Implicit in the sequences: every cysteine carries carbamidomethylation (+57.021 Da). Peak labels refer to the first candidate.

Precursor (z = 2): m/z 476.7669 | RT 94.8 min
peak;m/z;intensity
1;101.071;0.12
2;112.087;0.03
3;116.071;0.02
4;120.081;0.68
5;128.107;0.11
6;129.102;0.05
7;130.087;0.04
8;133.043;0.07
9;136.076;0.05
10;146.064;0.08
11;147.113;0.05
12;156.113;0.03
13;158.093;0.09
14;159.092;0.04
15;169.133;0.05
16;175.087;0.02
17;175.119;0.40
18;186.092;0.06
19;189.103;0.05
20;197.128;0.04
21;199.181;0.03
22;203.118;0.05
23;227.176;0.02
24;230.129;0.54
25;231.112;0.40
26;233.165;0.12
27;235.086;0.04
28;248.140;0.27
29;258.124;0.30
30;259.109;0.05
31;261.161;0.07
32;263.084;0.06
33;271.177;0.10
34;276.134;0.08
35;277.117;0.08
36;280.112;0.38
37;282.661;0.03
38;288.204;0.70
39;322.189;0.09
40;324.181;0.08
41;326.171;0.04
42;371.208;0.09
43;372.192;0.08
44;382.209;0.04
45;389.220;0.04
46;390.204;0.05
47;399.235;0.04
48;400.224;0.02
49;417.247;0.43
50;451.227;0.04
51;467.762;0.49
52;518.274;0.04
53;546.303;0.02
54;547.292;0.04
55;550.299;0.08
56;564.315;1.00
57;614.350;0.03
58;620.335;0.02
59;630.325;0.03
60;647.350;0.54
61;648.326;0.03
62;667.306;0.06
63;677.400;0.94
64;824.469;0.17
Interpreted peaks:
  175.119 y1
  288.204 y2
  417.247 y3
  564.315 y4
  282.661 y4 2+
  677.400 y5
  824.469 y6
  276.134 b2
  389.220 b3
  158.093 y1-NH3
  271.177 y2-NH3
  399.235 y3-H2O
  400.224 y3-NH3
  546.303 y4-H2O
  547.292 y4-NH3
  258.124 b2-H2O
  259.109 b2-NH3
  371.208 b3-H2O
  372.192 b3-NH3
  518.274 b4-H2O
  101.071 a1
  248.140 a2
  467.762 prec-H2O 2+
  233.165 internal FL-CO
  261.161 internal FL
  277.117 internal FE
  390.204 internal LFE
  112.087 imm(R-NH3)
  120.081 imm(F)
Best match: QFLFEIR (prob. 0.99)
Mods: none | Molecular formula: C46H69N11O11 | Calculated monoisotopic mass: 951.5178 Da | Mass error: +1.5 ppm | Cleavages seen: 6 of 6 | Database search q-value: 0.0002 | Observed mass: 951.519 Da

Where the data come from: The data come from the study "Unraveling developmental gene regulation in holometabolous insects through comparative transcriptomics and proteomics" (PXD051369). Organism of origin: Bombyx mori. enzyme=trypsin. Instrument: Orbitrap Exploris 480; fragmentation: HCD.